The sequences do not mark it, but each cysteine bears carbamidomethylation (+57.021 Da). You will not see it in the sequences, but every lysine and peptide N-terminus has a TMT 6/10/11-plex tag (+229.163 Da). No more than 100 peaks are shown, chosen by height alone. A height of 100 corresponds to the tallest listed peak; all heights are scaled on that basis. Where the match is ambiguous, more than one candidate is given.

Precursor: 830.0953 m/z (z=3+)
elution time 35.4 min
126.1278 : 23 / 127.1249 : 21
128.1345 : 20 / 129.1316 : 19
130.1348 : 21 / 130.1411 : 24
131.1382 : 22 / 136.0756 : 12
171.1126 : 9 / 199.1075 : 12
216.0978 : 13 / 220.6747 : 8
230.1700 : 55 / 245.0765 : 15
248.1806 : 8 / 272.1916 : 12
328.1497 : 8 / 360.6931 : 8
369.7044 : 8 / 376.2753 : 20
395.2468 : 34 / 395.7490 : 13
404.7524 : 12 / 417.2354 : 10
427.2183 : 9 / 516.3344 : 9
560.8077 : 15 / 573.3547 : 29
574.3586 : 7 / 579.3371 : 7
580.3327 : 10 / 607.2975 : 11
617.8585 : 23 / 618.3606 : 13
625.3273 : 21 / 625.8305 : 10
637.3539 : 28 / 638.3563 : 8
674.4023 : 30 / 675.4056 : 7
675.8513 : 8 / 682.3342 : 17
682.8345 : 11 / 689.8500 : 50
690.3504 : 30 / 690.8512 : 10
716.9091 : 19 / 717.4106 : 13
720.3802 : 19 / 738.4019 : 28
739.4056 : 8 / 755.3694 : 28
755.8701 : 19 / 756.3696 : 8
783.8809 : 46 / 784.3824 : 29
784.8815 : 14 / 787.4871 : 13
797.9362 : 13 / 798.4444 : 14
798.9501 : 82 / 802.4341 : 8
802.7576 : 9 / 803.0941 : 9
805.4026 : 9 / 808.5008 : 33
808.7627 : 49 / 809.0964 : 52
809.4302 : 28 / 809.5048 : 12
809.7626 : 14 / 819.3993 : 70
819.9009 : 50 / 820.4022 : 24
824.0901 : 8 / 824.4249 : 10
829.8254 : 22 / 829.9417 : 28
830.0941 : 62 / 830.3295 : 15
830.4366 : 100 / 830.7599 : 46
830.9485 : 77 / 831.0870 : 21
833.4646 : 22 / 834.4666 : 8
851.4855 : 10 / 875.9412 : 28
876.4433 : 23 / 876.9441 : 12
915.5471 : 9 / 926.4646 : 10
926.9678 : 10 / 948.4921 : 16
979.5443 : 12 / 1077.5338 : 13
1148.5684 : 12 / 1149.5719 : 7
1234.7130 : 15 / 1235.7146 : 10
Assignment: SKDMAEEEMGALTGGM(ox)K (prob. 0.99)
PTMs: oxidation on M16 | Molecular formula: C95[13C]12H181N22[15N]3O35S3 | Precursor error: +0.5 ppm | Share of listed intensity explained: 59% | Bond coverage: 11 of 16 | Measured neutral mass: 2487.264 Da | Order taken from the database: S1-D3, M4-E6, G15-M16
Peak identities: 819.3993 (b11++), 830.0941 (parent+++), 230.1700 (cleaved tag), 809.0964 (parent-CH4SO+++ 13C), 689.8500 (b8++), 819.9009 (b11++ 13C), 808.7627 (parent-CH4SO+++), 783.8809 (b10++), 395.2468 (b3++), 674.4023 (y5-CH4SO), 690.3504 (b8++ 13C), 573.3547 (y4-CH4SO), 784.3824 (b10++ 13C), 637.3539 (y4), 738.4019 (y5), 755.3694 (b9++), 875.9412 (b12++), 809.4302 (parent-CH4SO+++ 13C2), 130.1411 (reporter ion), 820.4022 (b11++ 13C2), 876.4433 (b12++ 13C), 126.1278 (reporter ion), 131.1382 (reporter ion), 127.1249 (reporter ion), 130.1348 (reporter ion), 625.3273 (b7++), 376.2753 (y1), 128.1345 (reporter ion), 755.8701 (b9++ 13C), 129.1316 (reporter ion), 560.8077 (b6++), 809.7626 (parent-CH4SO+++ 13C3), 784.8815 (b10++ 13C2), 1077.5338 (y16-H2O++), 216.0978 (int TGG), 395.7490 (b3++ 13C), 787.4871 (y6-CH4SO), 876.9441 (b12++ 13C2), 979.5443 (y8), 926.4646 (b13++), 851.4855 (y6), 690.8512 (b8++ 13C2), 625.8305 (b7++ 13C), 580.3327 (y3), 926.9678 (b13++ 13C), 824.4249 (parent-H2O+++ 13C), 915.5471 (y8-CH4SO), 516.3344 (y3-CH4SO), 739.4056 (y5 13C), 824.0901 (parent-H2O+++), 369.7044 (y5++), 638.3563 (y4 13C), 756.3696 (b9++ 13C2), 675.4056 (y5-CH4SO 13C), 574.3586 (y4-CH4SO 13C)

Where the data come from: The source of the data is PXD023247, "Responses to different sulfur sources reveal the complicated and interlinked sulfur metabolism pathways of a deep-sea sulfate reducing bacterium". Sample: Oceanidesulfovibrio marinus. Recorded for this sample: run type: fraction series; strain: CS1; material: cells. Cleaved with trypsin. Acquisition details: instrument Q Exactive Plus, fragmentation HCD.